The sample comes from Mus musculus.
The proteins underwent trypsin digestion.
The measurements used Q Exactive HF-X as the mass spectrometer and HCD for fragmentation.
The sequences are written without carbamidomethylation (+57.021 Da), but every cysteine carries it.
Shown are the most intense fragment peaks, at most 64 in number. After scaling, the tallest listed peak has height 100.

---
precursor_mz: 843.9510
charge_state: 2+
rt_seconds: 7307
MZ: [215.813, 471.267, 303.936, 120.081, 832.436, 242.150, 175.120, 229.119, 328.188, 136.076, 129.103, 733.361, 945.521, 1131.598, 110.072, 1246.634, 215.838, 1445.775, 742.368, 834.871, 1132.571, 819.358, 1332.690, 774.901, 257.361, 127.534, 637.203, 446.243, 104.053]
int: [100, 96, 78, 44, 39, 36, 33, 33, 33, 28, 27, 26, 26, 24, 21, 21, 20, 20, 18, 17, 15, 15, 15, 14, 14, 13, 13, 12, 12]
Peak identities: y(4) (471.27), immonium F (120.08), y(7) (832.44), y(1) (175.12), b(2) (229.12), b(3) (328.19), y(6) (733.36), y(8) (945.52), y(9) (1131.60), y(10) (1246.63)
Possible identities:
1. IDVIDWLVFDPAQR: near certain, 99%
Chemical formula: C79H119N19O22; Matched intensity: 43%; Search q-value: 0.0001; Source protein: Nuclear pore complex protein Nup107 (Nup107, Q8BH74); Protein's organism: Mus musculus; Order not fixed by the main ion series: I1-D2, F9-D10, P11-Q13